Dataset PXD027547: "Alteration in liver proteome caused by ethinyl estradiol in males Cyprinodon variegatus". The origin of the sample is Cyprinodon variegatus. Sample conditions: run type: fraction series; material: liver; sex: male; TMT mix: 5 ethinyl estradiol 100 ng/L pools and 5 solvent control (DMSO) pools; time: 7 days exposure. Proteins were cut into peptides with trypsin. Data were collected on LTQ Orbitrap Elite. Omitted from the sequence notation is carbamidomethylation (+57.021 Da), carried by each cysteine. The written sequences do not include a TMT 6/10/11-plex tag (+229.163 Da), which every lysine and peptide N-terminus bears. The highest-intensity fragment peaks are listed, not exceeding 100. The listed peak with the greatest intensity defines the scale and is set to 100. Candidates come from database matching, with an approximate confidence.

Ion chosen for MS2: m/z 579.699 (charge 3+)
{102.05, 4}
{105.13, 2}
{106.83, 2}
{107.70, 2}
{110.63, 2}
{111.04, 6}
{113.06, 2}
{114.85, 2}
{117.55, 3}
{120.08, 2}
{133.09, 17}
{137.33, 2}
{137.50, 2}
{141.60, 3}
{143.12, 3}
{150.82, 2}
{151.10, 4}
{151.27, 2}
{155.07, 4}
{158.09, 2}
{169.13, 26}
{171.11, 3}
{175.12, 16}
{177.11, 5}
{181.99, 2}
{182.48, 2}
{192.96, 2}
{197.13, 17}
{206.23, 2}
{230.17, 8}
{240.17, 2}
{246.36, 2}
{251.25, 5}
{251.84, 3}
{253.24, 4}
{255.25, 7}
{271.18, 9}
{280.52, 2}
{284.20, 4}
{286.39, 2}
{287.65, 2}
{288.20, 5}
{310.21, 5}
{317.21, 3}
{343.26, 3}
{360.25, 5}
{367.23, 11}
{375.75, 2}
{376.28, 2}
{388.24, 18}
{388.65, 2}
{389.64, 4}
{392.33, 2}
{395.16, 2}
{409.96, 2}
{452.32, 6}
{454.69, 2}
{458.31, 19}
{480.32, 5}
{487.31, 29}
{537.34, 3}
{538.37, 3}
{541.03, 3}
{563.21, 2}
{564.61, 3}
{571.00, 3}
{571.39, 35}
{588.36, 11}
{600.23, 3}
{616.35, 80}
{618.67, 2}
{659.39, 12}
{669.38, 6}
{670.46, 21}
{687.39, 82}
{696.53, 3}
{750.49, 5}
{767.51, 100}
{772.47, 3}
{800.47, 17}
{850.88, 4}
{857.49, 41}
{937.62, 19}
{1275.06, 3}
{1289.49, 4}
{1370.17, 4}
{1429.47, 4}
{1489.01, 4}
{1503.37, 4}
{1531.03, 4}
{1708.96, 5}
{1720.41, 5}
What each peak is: imm. E (102.05), internal-AV-CO (143.12), y1-NH3 (158.09), internal-PV-CO (169.13), internal-AV (171.11), y1 (175.12), internal-PV (197.13), cleaved tag (230.17), y2-NH3 (271.18), internal-LGL (284.20), y2 (288.20), internal-LPV (310.21), b1 (317.21), a2 (360.25), internal-GLPV (367.23), b2 (388.24), y4 (458.31), internal-PVLGI (480.32), b3 (487.31), y5 (571.39), a4 (588.36), b4 (616.35), a5 (659.39), b5-H2O (669.38), y6 (670.46), b5 (687.39), y7-NH3 (750.49), y7 (767.51), a6 (772.47), b6 (800.47), b7 (857.49), y9 (937.62)
Top hit: SAVEALGLPVLGILR
Estimated confidence: 99%
Alternatives: n/a
Mods: only the fixed ones; Calculated mass: 1736.0763 Da; Intensity explained: 76%; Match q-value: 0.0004; Neutral mass: 1736.075 Da; Order taken from the database: G12-I13